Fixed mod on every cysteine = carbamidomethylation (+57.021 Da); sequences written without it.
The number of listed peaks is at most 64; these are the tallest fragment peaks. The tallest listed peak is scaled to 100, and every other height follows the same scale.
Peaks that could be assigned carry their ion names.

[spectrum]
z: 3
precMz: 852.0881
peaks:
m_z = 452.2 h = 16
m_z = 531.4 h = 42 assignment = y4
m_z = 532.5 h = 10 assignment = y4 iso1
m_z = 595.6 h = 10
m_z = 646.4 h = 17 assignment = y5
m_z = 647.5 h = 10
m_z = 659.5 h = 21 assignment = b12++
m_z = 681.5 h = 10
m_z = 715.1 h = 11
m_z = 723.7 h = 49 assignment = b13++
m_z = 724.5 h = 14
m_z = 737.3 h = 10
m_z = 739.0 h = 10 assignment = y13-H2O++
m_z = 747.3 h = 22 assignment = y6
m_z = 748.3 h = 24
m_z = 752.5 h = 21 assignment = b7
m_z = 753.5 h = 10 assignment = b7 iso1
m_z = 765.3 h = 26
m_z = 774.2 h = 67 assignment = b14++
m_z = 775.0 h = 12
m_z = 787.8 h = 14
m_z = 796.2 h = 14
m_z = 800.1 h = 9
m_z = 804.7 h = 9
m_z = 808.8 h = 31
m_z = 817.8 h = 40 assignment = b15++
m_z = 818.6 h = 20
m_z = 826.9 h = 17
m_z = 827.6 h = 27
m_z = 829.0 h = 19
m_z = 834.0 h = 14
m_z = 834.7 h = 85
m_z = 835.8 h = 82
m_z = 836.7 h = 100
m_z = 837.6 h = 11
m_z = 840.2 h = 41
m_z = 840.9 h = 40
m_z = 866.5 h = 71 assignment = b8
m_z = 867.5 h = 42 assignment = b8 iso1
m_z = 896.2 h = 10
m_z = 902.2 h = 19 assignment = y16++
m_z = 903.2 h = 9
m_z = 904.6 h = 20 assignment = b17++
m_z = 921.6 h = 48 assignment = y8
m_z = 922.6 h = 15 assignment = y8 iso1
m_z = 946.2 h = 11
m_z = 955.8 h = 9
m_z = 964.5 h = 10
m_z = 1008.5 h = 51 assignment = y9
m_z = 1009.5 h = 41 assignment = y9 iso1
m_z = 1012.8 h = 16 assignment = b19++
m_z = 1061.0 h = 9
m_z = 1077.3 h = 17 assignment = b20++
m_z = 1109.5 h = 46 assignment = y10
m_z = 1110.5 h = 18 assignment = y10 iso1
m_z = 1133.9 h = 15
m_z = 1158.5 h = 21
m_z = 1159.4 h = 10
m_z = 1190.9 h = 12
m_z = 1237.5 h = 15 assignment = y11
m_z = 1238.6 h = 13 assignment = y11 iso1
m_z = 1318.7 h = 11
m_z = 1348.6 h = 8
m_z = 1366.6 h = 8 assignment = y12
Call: LLAHLGFNPPQEQTSSSTDELNR
Assignment confidence: 99%
Other candidates: none close
Mods: none; Calculated monoisotopic mass: 2553.2459 Da; Mass error: -1.4 ppm; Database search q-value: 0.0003; Observed mass: 2553.242 Da; Order not fixed by the main ion series: L1-F7, P9-Q11, L21-R23

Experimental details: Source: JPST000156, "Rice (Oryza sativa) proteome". Organism: Oryza sativa. Experimental condition: material: undifferentiated cultured cells; extract: tryptic digest. Proteins were proteolysed with trypsin. What were the spectra measured on? LTQ Orbitrap. Fragment tolerance: 0.5 m/z.